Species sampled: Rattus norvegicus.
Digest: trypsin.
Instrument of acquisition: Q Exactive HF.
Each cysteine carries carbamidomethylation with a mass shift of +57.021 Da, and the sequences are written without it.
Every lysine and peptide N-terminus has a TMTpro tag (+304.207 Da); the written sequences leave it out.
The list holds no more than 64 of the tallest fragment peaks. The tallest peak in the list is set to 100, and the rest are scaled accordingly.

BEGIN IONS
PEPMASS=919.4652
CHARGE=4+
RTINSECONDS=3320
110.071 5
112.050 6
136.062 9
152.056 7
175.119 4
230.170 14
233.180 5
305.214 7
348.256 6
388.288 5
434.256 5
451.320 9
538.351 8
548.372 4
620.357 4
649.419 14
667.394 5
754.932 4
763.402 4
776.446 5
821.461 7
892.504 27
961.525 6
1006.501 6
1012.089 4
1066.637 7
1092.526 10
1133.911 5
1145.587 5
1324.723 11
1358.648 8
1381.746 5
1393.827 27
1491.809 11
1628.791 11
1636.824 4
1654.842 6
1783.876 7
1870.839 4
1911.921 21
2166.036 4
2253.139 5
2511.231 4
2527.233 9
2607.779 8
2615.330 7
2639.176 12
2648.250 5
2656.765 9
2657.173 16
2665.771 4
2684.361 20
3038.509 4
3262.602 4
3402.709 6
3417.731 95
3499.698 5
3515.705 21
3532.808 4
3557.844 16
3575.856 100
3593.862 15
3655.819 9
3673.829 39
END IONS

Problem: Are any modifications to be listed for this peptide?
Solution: The answer is yes: phosphorylation on S17.

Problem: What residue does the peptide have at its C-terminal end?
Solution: K, lysine.

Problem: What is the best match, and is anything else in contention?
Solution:
1) EKAEEEGGSEEEVGDKS(ph)PQESK: 0.99

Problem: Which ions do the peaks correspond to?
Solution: tag ion (305.21), b1 (434.26), y1 (451.32), y2 (538.35), y3 (667.39), y8-98^2 (754.93), b9^2 (763.40), y5 (892.50), y6-98 (961.53), b13^2 (1006.50), b4 (1066.64), b15^2 (1092.53), b6 (1324.72), b7 (1381.75), y7-98 (1393.83), y7 (1491.81), b10-18 (1636.82), b10 (1654.84), b11 (1783.88), b15-18 (2166.04), y16-98 (2253.14), y18-98 (2511.23)

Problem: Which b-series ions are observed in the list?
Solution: b1, b4, b6, b7, b9, b10, b11, b13 and b15.

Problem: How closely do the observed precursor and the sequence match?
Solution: The computed m/z is 919.4661; the error is therefore -1.0 ppm.